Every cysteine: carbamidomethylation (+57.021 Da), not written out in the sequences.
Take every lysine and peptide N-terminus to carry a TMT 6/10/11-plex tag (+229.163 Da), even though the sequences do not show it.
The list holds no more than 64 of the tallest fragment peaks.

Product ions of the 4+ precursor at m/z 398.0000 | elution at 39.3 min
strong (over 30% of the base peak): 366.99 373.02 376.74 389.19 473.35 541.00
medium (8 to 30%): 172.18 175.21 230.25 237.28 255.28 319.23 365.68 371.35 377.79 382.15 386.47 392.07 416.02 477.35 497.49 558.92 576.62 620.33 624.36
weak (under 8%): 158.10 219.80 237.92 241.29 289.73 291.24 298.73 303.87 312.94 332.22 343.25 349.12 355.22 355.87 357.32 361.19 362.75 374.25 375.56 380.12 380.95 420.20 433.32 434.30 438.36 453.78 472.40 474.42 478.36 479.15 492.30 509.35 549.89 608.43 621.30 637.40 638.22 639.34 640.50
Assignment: HAASYKPK (0.99)
Formula: C65[13C]12H124N15[15N]3O17; Calculated mass: 1587.9705 Da; Precursor mass error: +0.2 ppm; Explained intensity: 39%; Source protein: Cholinephosphotransferase 1 (PAPYR_9998, A0ABQ8U6W6); Residues: 12-19; Residues the ladder does not order: H1-A2, P7-K8
Fragment ions: [(237.28, "y2++"), (255.28, "b3++"), (371.35, "b5-H2O++"), (373.02, "b6+++"), (416.02, "y3++"), (438.36, "b2"), (473.35, "y2"), (474.42, "y2 M+1"), (497.49, "y4++"), (509.35, "b3"), (541.00, "y5++"), (558.92, "b6++"), (576.62, "y6++")]

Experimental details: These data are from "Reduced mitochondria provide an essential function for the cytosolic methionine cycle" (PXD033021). The material is from Paratrimastix pyriformis. Digestion protease: trypsin. Data were collected with CID fragmentation on Orbitrap Fusion. Low-resolution MS/MS; allow 0.5 m/z on fragment masses.